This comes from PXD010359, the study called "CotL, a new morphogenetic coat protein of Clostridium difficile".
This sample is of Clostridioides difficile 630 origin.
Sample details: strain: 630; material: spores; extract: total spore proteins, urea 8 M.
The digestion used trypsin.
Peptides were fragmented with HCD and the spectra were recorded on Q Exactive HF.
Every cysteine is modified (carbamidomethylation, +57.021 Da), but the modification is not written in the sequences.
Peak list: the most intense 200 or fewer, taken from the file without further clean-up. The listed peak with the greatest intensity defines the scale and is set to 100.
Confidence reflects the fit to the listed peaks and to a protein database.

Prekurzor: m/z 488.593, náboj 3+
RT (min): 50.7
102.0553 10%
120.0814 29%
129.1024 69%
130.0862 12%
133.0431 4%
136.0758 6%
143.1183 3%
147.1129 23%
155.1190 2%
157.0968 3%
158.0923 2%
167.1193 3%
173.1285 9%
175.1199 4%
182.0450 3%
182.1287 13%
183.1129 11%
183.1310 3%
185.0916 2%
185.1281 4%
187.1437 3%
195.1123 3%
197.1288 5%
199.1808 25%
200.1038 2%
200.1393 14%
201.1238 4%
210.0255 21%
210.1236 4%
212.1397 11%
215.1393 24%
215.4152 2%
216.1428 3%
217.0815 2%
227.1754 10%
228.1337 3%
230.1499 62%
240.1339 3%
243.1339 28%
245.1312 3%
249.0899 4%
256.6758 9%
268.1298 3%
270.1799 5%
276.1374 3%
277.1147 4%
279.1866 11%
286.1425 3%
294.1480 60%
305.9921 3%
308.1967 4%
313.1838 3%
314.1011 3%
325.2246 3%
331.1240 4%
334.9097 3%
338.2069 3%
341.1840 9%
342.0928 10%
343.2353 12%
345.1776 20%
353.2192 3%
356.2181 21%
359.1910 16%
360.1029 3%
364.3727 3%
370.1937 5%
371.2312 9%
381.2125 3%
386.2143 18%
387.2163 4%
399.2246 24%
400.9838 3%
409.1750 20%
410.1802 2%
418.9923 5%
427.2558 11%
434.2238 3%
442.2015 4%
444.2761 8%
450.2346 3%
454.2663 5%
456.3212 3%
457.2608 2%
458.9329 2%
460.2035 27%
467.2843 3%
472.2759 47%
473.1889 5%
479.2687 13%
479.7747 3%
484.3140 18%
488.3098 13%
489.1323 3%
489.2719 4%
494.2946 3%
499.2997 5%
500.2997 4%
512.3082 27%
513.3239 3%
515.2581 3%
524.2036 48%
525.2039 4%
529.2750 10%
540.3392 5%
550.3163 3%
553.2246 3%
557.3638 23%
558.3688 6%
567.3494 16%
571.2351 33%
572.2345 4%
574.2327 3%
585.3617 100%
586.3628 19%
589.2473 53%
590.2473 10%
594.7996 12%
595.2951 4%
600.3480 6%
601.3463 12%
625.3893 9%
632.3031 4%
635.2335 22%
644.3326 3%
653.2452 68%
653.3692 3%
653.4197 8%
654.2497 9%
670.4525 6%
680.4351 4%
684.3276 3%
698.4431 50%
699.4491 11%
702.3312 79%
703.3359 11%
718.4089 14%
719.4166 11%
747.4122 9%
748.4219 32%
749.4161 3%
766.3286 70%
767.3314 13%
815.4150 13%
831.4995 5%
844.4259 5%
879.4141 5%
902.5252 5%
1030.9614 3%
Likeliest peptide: TKELIILEDDM[+15.9949]K
P(correct): 99%
Also possible: n/a
Mods: oxidation on M11; Calculated mass: 1462.7589 Da; Share of listed intensity explained: 60%; Bond coverage: 10 of 11; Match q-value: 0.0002; From protein: Ferredoxin--NADP(+) reductase subunit alpha (CD630_15360, Q18C55); Location: 143-154; Taxon: Clostridioides difficile; Measured neutral mass: 1462.757 Da; Order not shown by the fragments: T1-K2
Explained peaks:
imm. E: 102.0553
y1-H2O: 129.1024
y1-NH3: 130.0862
y1: 147.1129
b2-H2O: 212.1397
b2: 230.1499
y2-H2O: 276.1374
y2: 294.1480
int(ELI-H2O): 338.2069
b3-H2O: 341.1840
int(EDD-H2O): 342.0928
y3-CH4SO: 345.1776
int(KEL-H2O): 353.2192
int(ELI): 356.2181
b3: 359.1910
int(EDD): 360.1029
int(KEL): 371.2312
y3: 409.1750
y3 isotope: 410.1802
b4-H2O: 454.2663
y4-CH4SO: 460.2035
b4: 472.2759
int(LEDD): 473.1889
int(KELI): 484.3140
y4: 524.2036
y4 isotope: 525.2039
a5: 557.3638
a5 isotope: 558.3688
b5-H2O: 567.3494
b5: 585.3617
b5 isotope: 586.3628
y5-CH4SO: 589.2473
y5-CH4SO isotope: 590.2473
y5-H2O: 635.2335
y5: 653.2452
y5 isotope: 654.2497
a6: 670.4525
b6-H2O: 680.4351
b6: 698.4431
b6 isotope: 699.4491
y6-CH4SO: 702.3312
y6-CH4SO isotope: 703.3359
y6: 766.3286
y6 isotope: 767.3314
y7-CH4SO: 815.4150
y7: 879.4141
Probably mixed in: QVFTLPNR/2 at m/z 487.77, with y1 175.1199, b2 228.1337, y3 386.2143, y4 499.2997, y5 600.3480, y6 747.4122